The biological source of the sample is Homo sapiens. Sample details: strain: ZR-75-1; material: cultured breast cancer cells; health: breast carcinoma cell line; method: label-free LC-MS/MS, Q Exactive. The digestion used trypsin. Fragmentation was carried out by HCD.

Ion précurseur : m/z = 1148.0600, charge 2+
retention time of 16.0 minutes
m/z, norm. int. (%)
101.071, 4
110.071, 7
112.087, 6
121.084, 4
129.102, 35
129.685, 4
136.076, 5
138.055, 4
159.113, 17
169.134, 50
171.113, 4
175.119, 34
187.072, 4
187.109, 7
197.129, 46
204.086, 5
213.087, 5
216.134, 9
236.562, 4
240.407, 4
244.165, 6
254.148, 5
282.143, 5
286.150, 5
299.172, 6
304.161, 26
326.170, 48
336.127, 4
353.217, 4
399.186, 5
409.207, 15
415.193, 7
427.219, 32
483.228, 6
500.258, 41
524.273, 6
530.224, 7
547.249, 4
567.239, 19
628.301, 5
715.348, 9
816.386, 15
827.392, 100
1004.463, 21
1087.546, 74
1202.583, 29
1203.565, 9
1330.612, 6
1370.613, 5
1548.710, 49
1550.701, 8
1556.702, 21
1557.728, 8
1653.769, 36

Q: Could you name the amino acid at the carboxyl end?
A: Arginine (R).

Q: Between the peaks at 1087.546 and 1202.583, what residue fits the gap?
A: The spacing comes out at 115.037. That corresponds to asparagine (N) with deamidation, residue mass 115.027.

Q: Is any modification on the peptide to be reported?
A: Yes, it has deamidation on N11.

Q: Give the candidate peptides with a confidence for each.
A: SKPVETPPEQN[Deamidated]GTLTSQPNNR 0.98

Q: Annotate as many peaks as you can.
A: 827.392 [y15^2] | 1087.546 [y10] | 169.134 [internal PV-28] | 326.170 [internal PVE] | 197.129 [internal PV] | 500.258 [y4] | 1653.769 [y15] | 175.119 [y1] | 427.219 [internal PVET] | 1202.583 [y11] | 1556.702 [y14] | 567.239 [internal PPEQN[Deamidated]] | 816.386 [y7] | 715.348 [y6] | 216.134 [b2] | 483.228 [y4-17] | 1330.612 [y12] | 524.273 [b5-17] | 112.087 [imm(R-17)] | 101.071 [imm(Q)]

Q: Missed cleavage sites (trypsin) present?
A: It has none.